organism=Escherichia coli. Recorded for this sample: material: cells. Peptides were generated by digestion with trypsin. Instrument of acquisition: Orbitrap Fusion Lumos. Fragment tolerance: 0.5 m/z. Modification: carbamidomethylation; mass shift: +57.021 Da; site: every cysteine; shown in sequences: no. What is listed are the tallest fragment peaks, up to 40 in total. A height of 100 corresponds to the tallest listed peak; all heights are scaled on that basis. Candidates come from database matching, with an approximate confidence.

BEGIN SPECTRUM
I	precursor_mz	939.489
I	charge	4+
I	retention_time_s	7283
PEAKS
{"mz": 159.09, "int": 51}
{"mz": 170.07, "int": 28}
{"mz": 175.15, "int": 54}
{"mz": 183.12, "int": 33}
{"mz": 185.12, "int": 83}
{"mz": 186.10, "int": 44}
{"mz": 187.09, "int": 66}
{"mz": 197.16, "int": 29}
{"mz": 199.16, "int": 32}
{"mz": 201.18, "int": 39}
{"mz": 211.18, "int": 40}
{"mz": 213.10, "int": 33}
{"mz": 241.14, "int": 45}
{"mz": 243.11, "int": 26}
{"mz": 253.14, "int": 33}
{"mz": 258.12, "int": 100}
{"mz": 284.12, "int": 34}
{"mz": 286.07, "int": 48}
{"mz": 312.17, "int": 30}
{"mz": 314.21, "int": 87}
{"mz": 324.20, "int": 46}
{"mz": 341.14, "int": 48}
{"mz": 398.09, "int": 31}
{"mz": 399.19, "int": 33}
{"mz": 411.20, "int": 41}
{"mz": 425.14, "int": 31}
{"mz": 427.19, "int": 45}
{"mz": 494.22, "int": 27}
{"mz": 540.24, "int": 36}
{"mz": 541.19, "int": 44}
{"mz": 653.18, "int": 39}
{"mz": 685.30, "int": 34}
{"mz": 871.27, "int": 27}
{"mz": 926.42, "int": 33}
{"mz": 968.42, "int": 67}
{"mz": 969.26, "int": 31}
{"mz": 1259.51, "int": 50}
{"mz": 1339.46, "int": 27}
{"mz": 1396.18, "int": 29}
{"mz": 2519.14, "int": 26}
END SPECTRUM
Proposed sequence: WVLASRPHGAPVPENFRLEEDDVATPGEGQVLLR, probability 0.60
Interpreted peaks: y1+ = 175.15 | y3++ = 201.18 | y6+ = 685.30 | y8+ = 871.27 | y9+ = 968.42 | b2+ = 286.07 | b3+ = 399.19 | a2+ = 258.12 | b9-H2O++ or b9-NH3++ = 494.22 | y26-NH3++ or y26-H2O++ = 1396.18 | immonium W = 159.09 | y9+ 13C = 969.26